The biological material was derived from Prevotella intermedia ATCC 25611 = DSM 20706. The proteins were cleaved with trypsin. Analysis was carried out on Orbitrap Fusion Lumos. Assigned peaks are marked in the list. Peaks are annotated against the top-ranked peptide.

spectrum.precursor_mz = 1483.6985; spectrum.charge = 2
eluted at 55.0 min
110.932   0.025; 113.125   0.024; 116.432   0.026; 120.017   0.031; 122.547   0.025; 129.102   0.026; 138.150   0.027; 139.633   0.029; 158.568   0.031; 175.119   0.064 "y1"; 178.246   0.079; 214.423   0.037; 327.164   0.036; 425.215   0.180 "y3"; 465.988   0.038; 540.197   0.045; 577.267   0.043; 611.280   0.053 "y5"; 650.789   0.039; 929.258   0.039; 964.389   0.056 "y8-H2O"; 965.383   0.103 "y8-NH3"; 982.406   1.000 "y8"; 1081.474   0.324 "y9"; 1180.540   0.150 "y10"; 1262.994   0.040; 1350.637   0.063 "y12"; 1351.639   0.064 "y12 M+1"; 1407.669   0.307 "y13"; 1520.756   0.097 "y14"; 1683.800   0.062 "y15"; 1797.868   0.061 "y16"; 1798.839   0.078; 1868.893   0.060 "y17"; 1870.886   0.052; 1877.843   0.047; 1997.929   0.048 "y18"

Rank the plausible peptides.
GTSEFSVFNEANYIGGIVVPNC[+57.0215]ADYSR
Probability: 0.90
Competing matches: none

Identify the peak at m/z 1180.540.
That's y10 at m/z 1180.540, in other words the last 10 residues (VVPNCADYSR), charge 1+.